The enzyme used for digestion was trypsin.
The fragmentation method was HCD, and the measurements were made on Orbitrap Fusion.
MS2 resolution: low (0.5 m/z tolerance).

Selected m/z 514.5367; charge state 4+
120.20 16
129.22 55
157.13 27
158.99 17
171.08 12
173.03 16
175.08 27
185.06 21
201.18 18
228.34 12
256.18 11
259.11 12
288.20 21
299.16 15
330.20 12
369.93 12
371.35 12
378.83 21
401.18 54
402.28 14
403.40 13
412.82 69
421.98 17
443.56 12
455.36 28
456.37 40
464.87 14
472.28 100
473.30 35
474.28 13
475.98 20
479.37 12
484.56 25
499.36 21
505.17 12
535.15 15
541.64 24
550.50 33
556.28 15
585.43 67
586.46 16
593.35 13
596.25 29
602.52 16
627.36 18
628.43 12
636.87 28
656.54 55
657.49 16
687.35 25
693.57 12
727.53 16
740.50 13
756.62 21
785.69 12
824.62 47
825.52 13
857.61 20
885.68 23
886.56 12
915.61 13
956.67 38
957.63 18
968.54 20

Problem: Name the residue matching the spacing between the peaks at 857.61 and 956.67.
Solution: The two peaks differ by 99.06; this matches valine (V), residue mass 99.07.

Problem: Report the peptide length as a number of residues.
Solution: Residues: 21.

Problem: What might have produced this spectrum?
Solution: AKVAFLGLGVMGSPMAGHLAK
Chance of being right: 98%
Runners-up: none in contention

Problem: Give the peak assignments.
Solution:
y6: 596.25
y7: 727.53
y8: 824.62
y8^2+: 412.82
y9^2+: 456.37
y10: 968.54
y11^2+: 550.50
b3: 299.16
b7: 687.35
b8^2+: 401.18
b9: 857.61
b10: 956.67
y1-H2O: 129.22
y2-NH3: 201.18
b5-H2O: 499.36
Imm-F: 120.20
y8 M+1: 825.52
b10 M+1: 957.63

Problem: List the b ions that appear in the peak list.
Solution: b3, b7, b8, b9 and b10.

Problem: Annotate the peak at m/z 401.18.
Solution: m/z 401.18 is due to b8^2+, that is, the first 8 residues (AKVAFLGL), charge 2+.

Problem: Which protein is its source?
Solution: Putative 2-hydroxy-3-oxopropionate reductase (TK0001_3150, A0A2N9AR35), residues 2 to 22; number of other genes with the same peptide: 1.

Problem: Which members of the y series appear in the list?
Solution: y6, y7, y8, y9, y10 and y11.